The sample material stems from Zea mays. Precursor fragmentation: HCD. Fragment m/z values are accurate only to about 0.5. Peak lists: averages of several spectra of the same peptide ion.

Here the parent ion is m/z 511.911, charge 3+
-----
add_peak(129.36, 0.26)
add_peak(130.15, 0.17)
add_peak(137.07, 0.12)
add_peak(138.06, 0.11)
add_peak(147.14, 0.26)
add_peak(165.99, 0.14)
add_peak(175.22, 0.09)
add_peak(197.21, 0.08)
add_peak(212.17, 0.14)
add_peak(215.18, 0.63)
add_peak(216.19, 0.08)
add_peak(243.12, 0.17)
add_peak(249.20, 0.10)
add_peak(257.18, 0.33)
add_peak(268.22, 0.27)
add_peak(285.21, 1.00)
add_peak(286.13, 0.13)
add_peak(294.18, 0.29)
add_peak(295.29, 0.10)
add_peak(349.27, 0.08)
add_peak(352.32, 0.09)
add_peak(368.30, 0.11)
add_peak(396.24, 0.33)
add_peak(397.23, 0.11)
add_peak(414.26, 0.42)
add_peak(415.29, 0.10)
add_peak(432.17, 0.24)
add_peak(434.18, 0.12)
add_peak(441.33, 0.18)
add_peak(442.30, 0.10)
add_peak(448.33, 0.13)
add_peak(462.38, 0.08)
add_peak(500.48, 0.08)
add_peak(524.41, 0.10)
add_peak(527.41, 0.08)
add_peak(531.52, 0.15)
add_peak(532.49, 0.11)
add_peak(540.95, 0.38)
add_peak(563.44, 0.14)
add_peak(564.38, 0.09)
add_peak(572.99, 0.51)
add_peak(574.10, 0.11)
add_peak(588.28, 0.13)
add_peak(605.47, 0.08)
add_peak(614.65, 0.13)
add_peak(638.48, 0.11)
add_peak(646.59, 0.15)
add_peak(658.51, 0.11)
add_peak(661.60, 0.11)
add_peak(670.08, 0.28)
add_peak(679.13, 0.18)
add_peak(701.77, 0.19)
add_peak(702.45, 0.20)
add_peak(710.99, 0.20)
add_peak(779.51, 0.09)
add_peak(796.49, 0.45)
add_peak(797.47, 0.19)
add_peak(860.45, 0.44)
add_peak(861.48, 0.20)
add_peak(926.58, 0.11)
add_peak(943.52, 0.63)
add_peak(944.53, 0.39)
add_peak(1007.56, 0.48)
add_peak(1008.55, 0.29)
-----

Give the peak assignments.
y1 = 147.14; y2 = 294.18; y3 = 441.33; y4 = 588.28; y5 = 702.45; y7 = 860.45; y8 = 1007.56; y9++ = 572.99; y10++ = 646.59; y11++ = 710.99; b2 = 243.12; b4 = 527.41; a2 = 215.18; y7 isotope = 861.48; y8 isotope = 1008.55

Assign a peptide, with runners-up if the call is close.
1) LEFHFGTNM[+15.9949]FFK (very strong)

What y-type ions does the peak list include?
y1, y2, y3, y4, y5, y7, y8, y9, y10 and y11.